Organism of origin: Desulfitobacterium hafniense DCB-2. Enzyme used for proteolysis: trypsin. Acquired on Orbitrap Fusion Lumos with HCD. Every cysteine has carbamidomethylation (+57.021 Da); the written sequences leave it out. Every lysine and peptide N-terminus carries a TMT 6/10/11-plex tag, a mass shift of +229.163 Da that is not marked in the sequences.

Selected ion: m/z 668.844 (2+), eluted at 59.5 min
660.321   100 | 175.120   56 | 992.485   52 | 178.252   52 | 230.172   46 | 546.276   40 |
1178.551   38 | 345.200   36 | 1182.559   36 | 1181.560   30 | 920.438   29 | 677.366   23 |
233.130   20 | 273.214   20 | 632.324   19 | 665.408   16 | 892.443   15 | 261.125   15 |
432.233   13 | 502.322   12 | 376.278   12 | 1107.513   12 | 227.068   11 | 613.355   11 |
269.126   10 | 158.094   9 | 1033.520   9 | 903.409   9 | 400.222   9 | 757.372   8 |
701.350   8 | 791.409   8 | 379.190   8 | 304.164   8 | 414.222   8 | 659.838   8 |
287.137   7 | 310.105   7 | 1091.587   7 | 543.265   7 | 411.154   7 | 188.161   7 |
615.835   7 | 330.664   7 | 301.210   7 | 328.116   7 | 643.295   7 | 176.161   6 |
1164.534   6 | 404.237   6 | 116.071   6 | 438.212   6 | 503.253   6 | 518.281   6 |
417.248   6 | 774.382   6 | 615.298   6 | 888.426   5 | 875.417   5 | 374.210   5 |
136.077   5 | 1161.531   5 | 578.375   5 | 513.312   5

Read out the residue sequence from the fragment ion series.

Given a precursor m/z of 668.844 and a charge of 2+, the neutral mass equals 1335.673 Da.

y series, C-terminal end first, starting from the mass of water plus a proton (19.018):
y1 175.120: +156.102 = R
y2 304.164: +129.044 = E
y3 417.248: +113.084 = L/I
y5 677.366: +260.118 = a gap that fits L/I + M(+15.99), or P + Y (order open)
y6 791.409: +114.043 = N
y8 992.485: +201.076 = a gap that fits N + S (order open)
Remaining mass between the last y ion and MH+: 344.20 = D with the terminal +229.16

b ladder from the N-terminus, baseline proton = 1.007:
b1 345.200: +344.193 = D with the terminal +229.16
b2 432.233: +87.033 = S
b3 546.276: +114.043 = N
b4 660.321: +114.045 = N
b5 757.372: +97.051 = P
b6 920.438: +163.066 = Y
b7 1033.520: +113.082 = L/I
Between the last b ion and the whole peptide (MH+ - H2O): 285.15 = a gap that fits E + R, or V + W (order open)

The matching sequence is DSNNPYLER, which has a calculated mass of 1335.662 Da. The steps do not tell L from I, so the letters chosen there are not shown by the ladders.

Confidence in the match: 99%
Identified fragments: 175.120 = y1 | 304.164 = y2 | 417.248 = y3 | 677.366 = y5 | 791.409 = y6 | 992.485 = y8 | 345.200 = b1 | 432.233 = b2 | 546.276 = b3 | 660.321 = b4 | 757.372 = b5 | 920.438 = b6 | 1033.520 = b7 | 158.094 = y1-NH3 | 287.137 = y2-NH3 | 400.222 = y3-NH3 | 774.382 = y6-NH3 | 888.426 = y7-NH3 | 414.222 = b2-H2O | 643.295 = b4-NH3 | 903.409 = b6-NH3 | 404.237 = a2 | 518.281 = a3 | 632.324 = a4 | 892.443 = a6 | 659.838 = prec-H2O++ | 233.130 = internal PY-CO | 261.125 = internal PY | 374.210 = internal PYL | 503.253 = internal PYLE | 136.077 = imm(Y) | 230.172 = intact tag